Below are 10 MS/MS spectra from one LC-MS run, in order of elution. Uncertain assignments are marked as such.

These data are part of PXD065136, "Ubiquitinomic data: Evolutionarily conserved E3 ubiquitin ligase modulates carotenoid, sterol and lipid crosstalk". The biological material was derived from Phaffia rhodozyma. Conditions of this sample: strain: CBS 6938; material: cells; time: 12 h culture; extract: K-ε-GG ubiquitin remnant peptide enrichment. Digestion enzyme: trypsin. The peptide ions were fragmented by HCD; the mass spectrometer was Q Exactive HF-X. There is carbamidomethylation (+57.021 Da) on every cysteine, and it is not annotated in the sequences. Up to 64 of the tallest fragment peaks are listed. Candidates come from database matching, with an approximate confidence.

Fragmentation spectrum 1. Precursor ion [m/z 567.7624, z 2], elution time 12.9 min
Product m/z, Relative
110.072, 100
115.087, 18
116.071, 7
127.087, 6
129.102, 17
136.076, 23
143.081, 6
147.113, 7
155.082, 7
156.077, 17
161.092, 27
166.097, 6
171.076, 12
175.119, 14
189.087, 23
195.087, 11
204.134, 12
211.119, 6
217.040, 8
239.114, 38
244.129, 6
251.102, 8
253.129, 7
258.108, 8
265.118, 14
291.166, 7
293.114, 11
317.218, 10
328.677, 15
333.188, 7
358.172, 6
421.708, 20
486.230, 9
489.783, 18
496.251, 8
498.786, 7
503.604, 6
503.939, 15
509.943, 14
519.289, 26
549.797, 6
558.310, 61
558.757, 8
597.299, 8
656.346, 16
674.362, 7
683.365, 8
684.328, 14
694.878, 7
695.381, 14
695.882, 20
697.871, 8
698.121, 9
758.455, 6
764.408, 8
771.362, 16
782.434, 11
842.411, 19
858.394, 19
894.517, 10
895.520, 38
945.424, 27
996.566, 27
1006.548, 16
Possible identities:
1) YEGEHSVTGR (confidence 0.99)
Calculated monoisotopic mass: 1133.5102 Da; Explained intensity: 29%; Cleavages seen: 6 of 9; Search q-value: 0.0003; Taxon: Phaffia rhodozyma; Stretches of unproven order: G3-E4, S6-V7, T8-G9
Explained peaks: 110.072 = H immonium; 136.076 = Y immonium; 175.119 = y1; 265.118 = a2; 293.114 = b2; 328.677 = y6^2; 333.188 = y3; 421.708 = y8^2; 486.230 = y9^2; 519.289 = y5; 558.757 = parent-18^2; 656.346 = y6; 842.411 = y8

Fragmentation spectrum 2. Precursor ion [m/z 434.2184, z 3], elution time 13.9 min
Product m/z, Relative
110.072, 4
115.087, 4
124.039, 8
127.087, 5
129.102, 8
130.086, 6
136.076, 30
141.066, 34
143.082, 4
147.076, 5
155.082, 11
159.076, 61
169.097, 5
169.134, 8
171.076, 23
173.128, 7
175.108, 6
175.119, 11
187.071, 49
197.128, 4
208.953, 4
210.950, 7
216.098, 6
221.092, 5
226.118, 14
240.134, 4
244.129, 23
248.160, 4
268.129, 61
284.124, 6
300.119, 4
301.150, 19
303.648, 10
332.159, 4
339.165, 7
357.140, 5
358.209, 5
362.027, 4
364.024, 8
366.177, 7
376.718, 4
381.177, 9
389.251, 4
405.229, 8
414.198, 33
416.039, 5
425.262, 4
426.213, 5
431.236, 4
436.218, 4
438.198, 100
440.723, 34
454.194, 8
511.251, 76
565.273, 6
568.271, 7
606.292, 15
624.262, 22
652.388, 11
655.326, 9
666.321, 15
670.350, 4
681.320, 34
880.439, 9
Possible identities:
1) YGTVPQSHGAGAR (confidence 0.90)
Calculated monoisotopic mass: 1299.6320 Da; Explained intensity: 12%; Cleavages seen: 5 of 12; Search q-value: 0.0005; Taxon: Phaffia rhodozyma; Stretches of unproven order: Y1-G2, T3-V4, P5-Q6, S7-H8, G9-A12
Explained peaks: 110.072 = H immonium; 136.076 = Y immonium; 175.119 = y1; 221.092 = b2; 431.236 = y5; 440.723 = y9^2; 655.326 = y7; 880.439 = y9

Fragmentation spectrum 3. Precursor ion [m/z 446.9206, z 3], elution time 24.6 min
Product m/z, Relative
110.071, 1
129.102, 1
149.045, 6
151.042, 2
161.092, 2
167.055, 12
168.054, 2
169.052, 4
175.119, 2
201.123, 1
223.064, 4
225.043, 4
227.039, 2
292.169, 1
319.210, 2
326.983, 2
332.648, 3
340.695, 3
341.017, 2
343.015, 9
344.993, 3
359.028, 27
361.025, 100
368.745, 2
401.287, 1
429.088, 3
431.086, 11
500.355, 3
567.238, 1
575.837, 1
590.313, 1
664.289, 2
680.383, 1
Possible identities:
1) TSGNKDVHVILR (confidence 0.90)
Calculated monoisotopic mass: 1337.7415 Da; Explained intensity: 6%; Cleavages seen: 6 of 11; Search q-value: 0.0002; Taxon: Phaffia rhodozyma; Stretches of unproven order: T1-S2, G3-D6
Explained peaks: 110.071 = H immonium; 161.092 = a2; 175.119 = y1; 319.210 = y5^2; 368.745 = y6^2; 401.287 = y3; 500.355 = y4; 575.837 = y10^2

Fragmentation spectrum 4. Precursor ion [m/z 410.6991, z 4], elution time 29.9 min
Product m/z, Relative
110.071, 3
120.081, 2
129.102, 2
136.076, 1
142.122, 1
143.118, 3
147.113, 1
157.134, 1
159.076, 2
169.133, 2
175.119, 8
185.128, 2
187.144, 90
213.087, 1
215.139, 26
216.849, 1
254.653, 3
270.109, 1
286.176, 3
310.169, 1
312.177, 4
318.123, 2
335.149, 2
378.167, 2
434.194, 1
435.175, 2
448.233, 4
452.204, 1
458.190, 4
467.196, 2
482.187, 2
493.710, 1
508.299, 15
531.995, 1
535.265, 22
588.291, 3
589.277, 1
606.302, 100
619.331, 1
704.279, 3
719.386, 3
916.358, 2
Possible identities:
1) QWHPDGPDAQPVHR (confidence 0.90)
Calculated monoisotopic mass: 1638.7651 Da; Explained intensity: 15%; Cleavages seen: 5 of 13; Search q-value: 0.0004; Taxon: Phaffia rhodozyma; Stretches of unproven order: Q1-H3, P4-D8, A9-Q10, P11-V12
Explained peaks: 110.071 = H immonium; 175.119 = y1; 254.653 = y4^2; 310.169 = y5-17^2; 312.177 = y2; 434.194 = b3-18; 435.175 = b3-17; 452.204 = b3; 458.190 = b8-18^2; 467.196 = b8^2; 493.710 = b9-18^2; 508.299 = y4; 619.331 = y5-17; 704.279 = b6-17; 916.358 = b8-17

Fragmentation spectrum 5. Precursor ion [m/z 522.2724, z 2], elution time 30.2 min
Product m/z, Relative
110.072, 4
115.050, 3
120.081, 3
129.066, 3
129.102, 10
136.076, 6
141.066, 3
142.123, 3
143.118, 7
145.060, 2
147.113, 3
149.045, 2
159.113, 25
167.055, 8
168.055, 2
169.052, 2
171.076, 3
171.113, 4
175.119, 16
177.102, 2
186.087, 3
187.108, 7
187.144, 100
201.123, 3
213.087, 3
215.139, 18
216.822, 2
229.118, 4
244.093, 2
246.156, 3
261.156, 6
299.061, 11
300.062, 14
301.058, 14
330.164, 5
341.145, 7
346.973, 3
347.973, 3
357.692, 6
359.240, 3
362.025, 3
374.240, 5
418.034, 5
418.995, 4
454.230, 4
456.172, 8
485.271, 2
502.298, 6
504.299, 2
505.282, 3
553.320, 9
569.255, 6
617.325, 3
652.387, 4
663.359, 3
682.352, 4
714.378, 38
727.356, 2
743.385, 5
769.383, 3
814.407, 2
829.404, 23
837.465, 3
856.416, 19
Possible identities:
1) TIDPDQINK (confidence 0.99)
Calculated monoisotopic mass: 1042.5295 Da; Explained intensity: 52%; Cleavages seen: 7 of 8; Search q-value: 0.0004; Taxon: Phaffia rhodozyma; Stretches of unproven order: T1-I2
Explained peaks: 129.102 = y1-18; 147.113 = y1; 187.144 = a2; 201.123 = ID-28 internal; 213.087 = DP internal; 215.139 = b2; 229.118 = ID internal; 244.093 = DQ internal; 261.156 = y2; 330.164 = b3; 341.145 = PDQ internal; 357.692 = y6^2; 374.240 = y3; 454.230 = PDQI internal; 456.172 = DPDQ internal; 485.271 = y4-17; 502.298 = y4; 617.325 = y5; 714.378 = y6; 829.404 = y7

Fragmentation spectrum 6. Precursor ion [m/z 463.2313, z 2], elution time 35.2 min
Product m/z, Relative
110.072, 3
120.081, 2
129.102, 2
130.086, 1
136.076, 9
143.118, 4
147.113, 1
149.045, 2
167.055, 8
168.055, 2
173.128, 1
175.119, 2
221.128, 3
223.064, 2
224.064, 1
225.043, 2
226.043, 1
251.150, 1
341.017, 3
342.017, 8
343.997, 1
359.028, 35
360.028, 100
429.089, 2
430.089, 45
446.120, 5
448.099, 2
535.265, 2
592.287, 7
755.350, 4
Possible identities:
1) GLYGGMTAR (confidence 0.90)
Calculated monoisotopic mass: 924.4487 Da; Explained intensity: 11%; Cleavages seen: 4 of 8; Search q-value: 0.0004; Taxon: Phaffia rhodozyma; Stretches of unproven order: G1-L2, G5-A8
Explained peaks: 136.076 = Y immonium; 143.118 = a2; 175.119 = y1; 535.265 = y5; 592.287 = y6; 755.350 = y7

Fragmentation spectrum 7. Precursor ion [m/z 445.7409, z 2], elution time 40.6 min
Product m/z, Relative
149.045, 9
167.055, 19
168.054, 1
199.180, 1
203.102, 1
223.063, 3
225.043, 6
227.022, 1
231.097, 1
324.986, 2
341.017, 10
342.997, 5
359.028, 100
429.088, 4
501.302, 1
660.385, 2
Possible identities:
1) TELVLCR (confidence 0.60)
Explained peaks: 203.102 = a2; 231.097 = b2; 660.385 = y5

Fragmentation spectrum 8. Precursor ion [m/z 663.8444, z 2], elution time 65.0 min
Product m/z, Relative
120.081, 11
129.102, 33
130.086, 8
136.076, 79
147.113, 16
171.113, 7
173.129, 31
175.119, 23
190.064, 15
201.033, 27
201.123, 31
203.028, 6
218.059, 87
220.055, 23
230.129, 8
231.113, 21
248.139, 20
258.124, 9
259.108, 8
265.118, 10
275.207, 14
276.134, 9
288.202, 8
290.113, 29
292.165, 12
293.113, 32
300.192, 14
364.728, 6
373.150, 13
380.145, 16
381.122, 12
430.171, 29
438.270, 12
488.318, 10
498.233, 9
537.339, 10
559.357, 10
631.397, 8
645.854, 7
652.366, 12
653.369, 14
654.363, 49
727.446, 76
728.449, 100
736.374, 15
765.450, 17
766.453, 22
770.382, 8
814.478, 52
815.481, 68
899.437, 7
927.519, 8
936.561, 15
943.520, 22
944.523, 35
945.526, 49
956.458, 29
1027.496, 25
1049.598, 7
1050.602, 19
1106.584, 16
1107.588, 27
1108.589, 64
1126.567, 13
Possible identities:
1) SIVAGYFQNTAR (confidence 0.99)
Calculated monoisotopic mass: 1325.6728 Da; Explained intensity: 19%; Cleavages seen: 6 of 11; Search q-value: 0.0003; Taxon: Phaffia rhodozyma; Stretches of unproven order: S1-I2, F7-A11
Explained peaks: 120.081 = F immonium; 136.076 = Y immonium; 173.129 = a2; 175.119 = y1; 201.123 = b2; 300.192 = b3; 736.374 = y6; 899.437 = y7; 956.458 = y8; 1027.496 = y9; 1126.567 = y10
Likely co-fragmented peptide: GCYESPAASILR, charge 2, m/z 662.32; its peaks: 218.059 = b2; 288.202 = y2; 381.122 = b3; 488.318 = y4; 559.357 = y5; 727.446 = y7; 814.478 = y8; 943.520 = y9; 1106.584 = y10

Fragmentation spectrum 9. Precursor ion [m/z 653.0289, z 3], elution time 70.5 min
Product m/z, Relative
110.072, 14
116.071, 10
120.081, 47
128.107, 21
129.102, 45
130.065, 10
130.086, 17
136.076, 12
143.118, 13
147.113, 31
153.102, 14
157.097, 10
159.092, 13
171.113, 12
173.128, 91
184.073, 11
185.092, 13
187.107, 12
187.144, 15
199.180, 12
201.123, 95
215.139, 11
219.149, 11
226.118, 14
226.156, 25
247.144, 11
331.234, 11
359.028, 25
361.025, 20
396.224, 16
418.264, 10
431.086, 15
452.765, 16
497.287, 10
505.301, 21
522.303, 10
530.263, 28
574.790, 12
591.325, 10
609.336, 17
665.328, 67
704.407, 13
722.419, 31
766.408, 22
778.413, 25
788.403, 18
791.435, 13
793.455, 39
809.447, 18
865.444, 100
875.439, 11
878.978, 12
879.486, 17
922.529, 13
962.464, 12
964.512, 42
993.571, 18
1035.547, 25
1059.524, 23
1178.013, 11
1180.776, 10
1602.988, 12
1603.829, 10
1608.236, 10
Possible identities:
1) VTPKPQASLAVSLCSSALK (confidence 0.99)
Calculated monoisotopic mass: 1956.0714 Da; Explained intensity: 64%; Cleavages seen: 13 of 18; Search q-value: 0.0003; Taxon: Phaffia rhodozyma; Stretches of unproven order: V1-T2, P3-K4, P5-A7, A17-L18
Explained peaks: 129.102 = y1-18; 130.086 = y1-17; 143.118 = AV-28 internal; 147.113 = y1; 171.113 = AV internal; 173.128 = a2; 187.107 = VS internal; 201.123 = b2; 226.118 = PQ internal; 226.156 = PK internal; 331.234 = y3; 396.224 = b8-18^2; 418.264 = y4; 452.765 = b9-18^2; 497.287 = b10^2; 505.301 = y5; 522.303 = PKPQA internal; 609.336 = y12-18^2; 665.328 = y6; 704.407 = b7-18; 722.419 = b7; 766.408 = y15^2; 778.413 = y7; 791.435 = b8-18; 809.447 = b8; 865.444 = y8; 878.978 = y17^2; 879.486 = y17^2 isotope; 922.529 = b9; 964.512 = y9; 993.571 = b10; 1035.547 = y10

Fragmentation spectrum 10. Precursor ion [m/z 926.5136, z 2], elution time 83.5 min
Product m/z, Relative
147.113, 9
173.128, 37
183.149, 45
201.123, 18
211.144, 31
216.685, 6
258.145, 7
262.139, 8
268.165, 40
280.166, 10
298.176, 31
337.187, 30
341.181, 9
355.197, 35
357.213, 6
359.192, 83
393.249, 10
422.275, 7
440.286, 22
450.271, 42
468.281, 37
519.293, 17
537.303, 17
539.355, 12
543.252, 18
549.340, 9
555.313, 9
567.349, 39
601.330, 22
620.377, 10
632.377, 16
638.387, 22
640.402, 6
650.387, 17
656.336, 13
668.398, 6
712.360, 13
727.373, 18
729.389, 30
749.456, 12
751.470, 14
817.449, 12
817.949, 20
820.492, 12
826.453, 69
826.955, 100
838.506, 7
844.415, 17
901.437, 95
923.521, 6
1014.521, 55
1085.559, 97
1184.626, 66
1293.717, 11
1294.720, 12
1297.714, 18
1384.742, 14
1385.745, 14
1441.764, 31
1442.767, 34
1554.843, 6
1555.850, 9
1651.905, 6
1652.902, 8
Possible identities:
1) SLPLGSLVALGDQK[+114.0429]PDK (confidence 0.99)
Calculated monoisotopic mass: 1851.0102 Da; Explained intensity: 87%; Cleavages seen: 15 of 16; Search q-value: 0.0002; Taxon: Phaffia rhodozyma; Stretches of unproven order: S1-L2
Explained peaks: 147.113 = y1; 173.128 = a2; 183.149 = LP-28 internal; 201.123 = b2; 211.144 = LP internal; 258.145 = LGS internal; 262.139 = y2; 268.165 = PLG internal; 280.166 = b3-18; 298.176 = b3; 341.181 = y3-18; 355.197 = PLGS internal; 357.213 = GSLV internal; 359.192 = y3; 393.249 = b4-18; 440.286 = a5; 450.271 = b5-18; 468.281 = b5; 537.303 = b6-18; 543.252 = GDQK[+114.0429] internal; 555.313 = b6; 567.349 = PLGSLV internal; 601.330 = y4; 640.402 = a7; 650.387 = b7-18; 668.398 = b7; 712.360 = y5-17; 729.389 = y5; 749.456 = b8-18; 817.449 = y15-18^2; 817.949 = y15-18^2 isotope; 820.492 = b9-18; 826.453 = y15^2; 826.955 = y15^2 isotope; 838.506 = b9; 844.415 = y6; 901.437 = y7; 1014.521 = y8; 1085.559 = y9; 1184.626 = y10; 1297.714 = y11; 1384.742 = y12; 1385.745 = y12 isotope; 1441.764 = y13; 1442.767 = y13 isotope; 1554.843 = y14; 1555.850 = y14 isotope; 1651.905 = y15; 1652.902 = y15 isotope